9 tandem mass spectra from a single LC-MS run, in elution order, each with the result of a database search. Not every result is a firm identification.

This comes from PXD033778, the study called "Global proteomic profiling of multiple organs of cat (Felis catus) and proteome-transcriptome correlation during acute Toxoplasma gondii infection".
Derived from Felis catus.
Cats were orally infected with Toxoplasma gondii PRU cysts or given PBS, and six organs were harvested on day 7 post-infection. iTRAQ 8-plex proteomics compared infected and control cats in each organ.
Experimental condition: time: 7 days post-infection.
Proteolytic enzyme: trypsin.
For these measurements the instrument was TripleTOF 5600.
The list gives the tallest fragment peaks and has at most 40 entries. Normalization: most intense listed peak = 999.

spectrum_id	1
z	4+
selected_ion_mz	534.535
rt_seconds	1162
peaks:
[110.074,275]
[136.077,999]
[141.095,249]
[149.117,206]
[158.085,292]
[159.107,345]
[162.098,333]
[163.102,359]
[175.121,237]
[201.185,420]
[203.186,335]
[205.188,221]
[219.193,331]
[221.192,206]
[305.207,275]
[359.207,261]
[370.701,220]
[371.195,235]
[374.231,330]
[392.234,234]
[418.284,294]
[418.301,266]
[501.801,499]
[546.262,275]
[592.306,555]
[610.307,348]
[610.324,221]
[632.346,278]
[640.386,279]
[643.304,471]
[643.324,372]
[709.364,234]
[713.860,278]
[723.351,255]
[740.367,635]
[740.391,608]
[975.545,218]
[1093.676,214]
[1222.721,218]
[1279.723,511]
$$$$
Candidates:
1) [iTRAQ8plex]-SMSVYC[Carbamidomethyl]TPNK[iTRAQ8plex]PSR, very likely, 90%
Cleavages seen: 5 of 12 | From protein: Sarcoplasmic/endoplasmic reticulum calcium ATPase 2 (ATP2A2, Q00779) | Order not shown by the fragments: S1-S3, V4-Y5, C6-T7, P8-K10, P11-S12
Fragment matches: 136.077 [Y immonium]; 175.121 [y1]; 359.207 [y3]; 501.801 [y6++]; 592.306 [b3-H2O]; 610.324 [b3]; 632.346 [y8++]

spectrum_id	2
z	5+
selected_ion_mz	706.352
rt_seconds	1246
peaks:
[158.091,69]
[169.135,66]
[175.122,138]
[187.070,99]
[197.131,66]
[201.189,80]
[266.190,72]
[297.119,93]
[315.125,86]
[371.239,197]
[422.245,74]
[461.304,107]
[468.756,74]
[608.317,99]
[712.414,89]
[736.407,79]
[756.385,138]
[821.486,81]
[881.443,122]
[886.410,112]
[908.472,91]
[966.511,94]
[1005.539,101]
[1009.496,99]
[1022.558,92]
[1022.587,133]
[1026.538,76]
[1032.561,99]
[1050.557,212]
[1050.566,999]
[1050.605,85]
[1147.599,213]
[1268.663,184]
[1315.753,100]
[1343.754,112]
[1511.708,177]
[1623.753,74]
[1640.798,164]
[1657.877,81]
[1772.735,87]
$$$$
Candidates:
1) [iTRAQ8plex]-RPQYSNPPVQGEVMEGADNQGAGEQGRPVR, very likely, 90%
Cleavages seen: 14 of 29 | From protein: Y-box binding protein 1 (YBX1, A0ABI8AGC3) | Order not shown by the fragments: R1-S5, P8-V9, G11-E12, G16-D18, N19-Q20, G21-E24, Q25-R27, P28-V29
Fragment matches: 158.091 [y1-NH3]; 175.122 [y1]; 187.070 [int(GE)]; 371.239 [y3]; 468.756 [b5++]; 712.414 [y6]; 736.407 [b10++]; 756.385 [b11-NH3++]; 881.443 [y8-NH3]; 886.410 [y17++]; 1026.538 [y10]; 1032.561 [b6-H2O]; 1050.566 [b6]; 1147.599 [b7]; 1268.663 [y12]; 1343.754 [b9]; 1511.708 [y15]; 1623.753 [y16-NH3]; 1640.798 [y16]; 1657.877 [b12]

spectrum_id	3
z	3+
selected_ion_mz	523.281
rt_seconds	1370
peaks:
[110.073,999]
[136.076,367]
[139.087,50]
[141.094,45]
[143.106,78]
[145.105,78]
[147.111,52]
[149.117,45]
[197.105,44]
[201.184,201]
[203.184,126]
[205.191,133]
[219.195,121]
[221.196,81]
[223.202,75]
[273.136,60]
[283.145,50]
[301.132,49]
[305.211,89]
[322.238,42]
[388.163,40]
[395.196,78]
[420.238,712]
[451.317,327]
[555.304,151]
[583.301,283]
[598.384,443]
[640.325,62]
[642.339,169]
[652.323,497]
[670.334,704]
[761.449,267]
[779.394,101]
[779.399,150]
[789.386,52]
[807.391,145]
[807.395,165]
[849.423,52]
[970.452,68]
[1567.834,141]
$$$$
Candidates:
1) [iTRAQ8plex]-DYSHFYK[iTRAQ8plex], toss-up, 55%
2) [iTRAQ8plex]-DYSHYFK[iTRAQ8plex], toss-up, 40%
The order of two neighbouring residues is in doubt.
Fragment matches under the best match: 110.073 [H immonium]; 136.076 [Y immonium]; 305.211 [tag ion]; 388.163 [int(YSH)]; 395.196 [b4-H2O++]; 420.238 [b1]; 451.317 [y1]; 555.304 [a2]; 583.301 [b2]; 642.339 [a3]; 652.323 [b3-H2O]; 670.334 [b3]; 761.449 [y3]; 779.399 [a4]; 789.386 [b4-H2O]; 807.395 [b4]; 1567.834 [prec]

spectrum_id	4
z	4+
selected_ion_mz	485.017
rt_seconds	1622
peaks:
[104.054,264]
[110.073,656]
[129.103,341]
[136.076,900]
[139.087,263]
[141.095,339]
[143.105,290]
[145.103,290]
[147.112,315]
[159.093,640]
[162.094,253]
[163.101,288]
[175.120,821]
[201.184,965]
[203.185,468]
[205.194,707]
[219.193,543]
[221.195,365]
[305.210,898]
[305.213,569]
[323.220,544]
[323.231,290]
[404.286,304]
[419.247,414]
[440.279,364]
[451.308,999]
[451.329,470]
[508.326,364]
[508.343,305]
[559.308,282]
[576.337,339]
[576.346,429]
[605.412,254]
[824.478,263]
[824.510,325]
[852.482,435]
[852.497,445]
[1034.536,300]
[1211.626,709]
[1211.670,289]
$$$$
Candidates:
1) [iTRAQ8plex]-RDIYLMDMSGK[iTRAQ8plex], very likely, 90%
Cleavages seen: 4 of 10 | From protein: Replication protein A subunit (RPA1, A0ABI8AJ31) | Order not shown by the fragments: R1-D2, I3-Y4, L5-D7, M8-S9, G10-K11
Fragment matches: 104.054 [M immonium]; 136.076 [Y immonium]; 305.213 [tag ion]; 508.343 [y2]; 559.308 [b2-NH3]; 576.337 [b2]; 852.482 [b4]; 1211.626 [b7]

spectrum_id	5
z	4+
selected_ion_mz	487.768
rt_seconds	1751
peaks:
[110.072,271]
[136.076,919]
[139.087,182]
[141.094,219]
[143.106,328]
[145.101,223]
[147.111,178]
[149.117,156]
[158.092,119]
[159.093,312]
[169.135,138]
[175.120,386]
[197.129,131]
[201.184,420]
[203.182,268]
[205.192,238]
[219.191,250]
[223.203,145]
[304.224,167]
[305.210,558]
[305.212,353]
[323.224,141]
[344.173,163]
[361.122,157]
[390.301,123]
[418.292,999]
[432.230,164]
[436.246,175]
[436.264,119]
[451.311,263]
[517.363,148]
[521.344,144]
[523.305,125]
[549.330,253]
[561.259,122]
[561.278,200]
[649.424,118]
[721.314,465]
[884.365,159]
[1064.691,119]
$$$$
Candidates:
1) [iTRAQ8plex]-LVDK[iTRAQ8plex]YC[Carbamidomethyl]EAWR, near certain, 99%
Cleavages seen: 7 of 9 | From protein: Collagen type XV alpha 1 chain (COL15A1, A0ABI7WW93) | Order not shown by the fragments: D3-K4, A8-W9
Fragment matches: 136.076 [Y immonium]; 158.092 [y1-NH3]; 159.093 [W immonium]; 175.120 [y1]; 305.212 [tag ion]; 344.173 [y2-NH3]; 390.301 [a1]; 418.292 [b1]; 432.230 [y3]; 517.363 [b2]; 561.278 [y4]; 721.314 [y5]; 884.365 [y6]; 1064.691 [b4]

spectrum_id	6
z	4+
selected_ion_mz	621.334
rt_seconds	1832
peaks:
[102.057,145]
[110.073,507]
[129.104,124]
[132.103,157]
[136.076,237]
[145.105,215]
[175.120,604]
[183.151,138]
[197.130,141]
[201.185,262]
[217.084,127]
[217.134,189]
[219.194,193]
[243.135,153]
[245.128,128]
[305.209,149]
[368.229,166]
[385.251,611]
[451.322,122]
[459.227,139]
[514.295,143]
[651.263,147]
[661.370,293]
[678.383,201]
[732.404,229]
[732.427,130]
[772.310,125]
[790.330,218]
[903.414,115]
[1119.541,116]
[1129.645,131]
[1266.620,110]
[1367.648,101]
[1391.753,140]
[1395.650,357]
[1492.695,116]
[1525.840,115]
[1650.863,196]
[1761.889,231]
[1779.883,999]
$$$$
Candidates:
1) [iTRAQ8plex]-K[iTRAQ8plex]SMAASGNLGHTPFVDEL, toss-up, 60%
Fragment matches: 110.073 [H immonium]; 132.103 [y1]; 243.135 [y2-H2O]; 678.383 [b8++]; 1367.648 [y13-H2O]; 1525.840 [b10]

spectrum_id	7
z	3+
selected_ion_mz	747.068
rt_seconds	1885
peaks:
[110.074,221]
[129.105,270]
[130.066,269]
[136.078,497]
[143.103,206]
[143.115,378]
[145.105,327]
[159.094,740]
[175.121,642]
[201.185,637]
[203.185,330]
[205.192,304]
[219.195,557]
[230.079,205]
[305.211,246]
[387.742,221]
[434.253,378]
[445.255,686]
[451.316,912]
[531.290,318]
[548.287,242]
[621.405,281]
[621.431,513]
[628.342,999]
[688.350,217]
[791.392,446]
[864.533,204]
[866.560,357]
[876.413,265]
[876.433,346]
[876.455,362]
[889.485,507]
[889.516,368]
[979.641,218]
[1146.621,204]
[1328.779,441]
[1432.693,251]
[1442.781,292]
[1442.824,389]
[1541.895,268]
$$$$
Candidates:
1) [iTRAQ8plex]-RVVDDWANDGWGLK[iTRAQ8plex], near certain, 99%
Cleavages seen: 7 of 13 | From protein: Calnexin (CANX, A0ABI7ZKC6) | Order not shown by the fragments: R1-D4, W6-A7, N8-D9, G12-L13
Fragment matches: 159.094 [W immonium]; 305.211 [tag ion]; 387.742 [b4++]; 445.255 [b5++]; 451.316 [y1]; 621.431 [y3]; 688.350 [b9++]; 864.533 [y5]; 889.516 [b5]; 1146.621 [b7]; 1432.693 [b10]

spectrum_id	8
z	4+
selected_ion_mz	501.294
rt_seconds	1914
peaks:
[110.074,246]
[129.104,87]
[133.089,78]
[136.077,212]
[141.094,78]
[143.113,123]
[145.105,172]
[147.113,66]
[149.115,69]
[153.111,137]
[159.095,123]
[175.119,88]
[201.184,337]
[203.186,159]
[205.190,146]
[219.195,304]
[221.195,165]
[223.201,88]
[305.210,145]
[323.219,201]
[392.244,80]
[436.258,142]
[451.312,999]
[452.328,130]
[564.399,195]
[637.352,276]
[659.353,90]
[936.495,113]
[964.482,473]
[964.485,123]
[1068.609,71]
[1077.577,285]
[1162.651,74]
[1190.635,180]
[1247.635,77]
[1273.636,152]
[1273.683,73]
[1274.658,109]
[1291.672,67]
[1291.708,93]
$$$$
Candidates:
1) [iTRAQ8plex]-MNREEILTFIK[iTRAQ8plex], near certain, 99%
Cleavages seen: 7 of 10 | Order not shown by the fragments: N2-E5
Fragment matches: 305.210 [tag ion]; 436.258 [b1]; 451.312 [y1]; 564.399 [y2]; 637.352 [b8-H2O++]; 964.482 [b5]; 1077.577 [b6]; 1162.651 [a7]; 1190.635 [b7]; 1273.683 [b8-H2O]; 1274.658 [b8-NH3]; 1291.708 [b8]

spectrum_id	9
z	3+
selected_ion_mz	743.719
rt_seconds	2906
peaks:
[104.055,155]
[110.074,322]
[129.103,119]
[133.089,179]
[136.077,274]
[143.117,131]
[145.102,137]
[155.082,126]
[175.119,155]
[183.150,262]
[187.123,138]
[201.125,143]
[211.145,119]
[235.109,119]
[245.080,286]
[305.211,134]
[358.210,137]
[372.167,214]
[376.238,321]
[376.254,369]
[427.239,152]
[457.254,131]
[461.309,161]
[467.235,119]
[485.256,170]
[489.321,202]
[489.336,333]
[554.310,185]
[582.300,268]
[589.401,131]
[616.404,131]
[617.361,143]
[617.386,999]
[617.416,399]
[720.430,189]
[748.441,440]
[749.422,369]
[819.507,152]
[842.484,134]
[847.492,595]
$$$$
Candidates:
1) [iTRAQ8plex]-ALQMVFPIFSHLFMED, very likely, 90%
Cleavages seen: 5 of 15 | From protein: AIG1-type G domain-containing protein (A0ABI8AAE0) | Order not shown by the fragments: F6-D16
Fragment matches: 104.055 [M immonium]; 110.074 [H immonium]; 245.080 [y2-H2O]; 305.211 [tag ion]; 372.167 [int(FSH)]; 376.254 [b1]; 485.256 [int(IFSH)]; 489.336 [b2]; 589.401 [a3]; 617.386 [b3]; 748.441 [b4]; 819.507 [a5]; 847.492 [b5]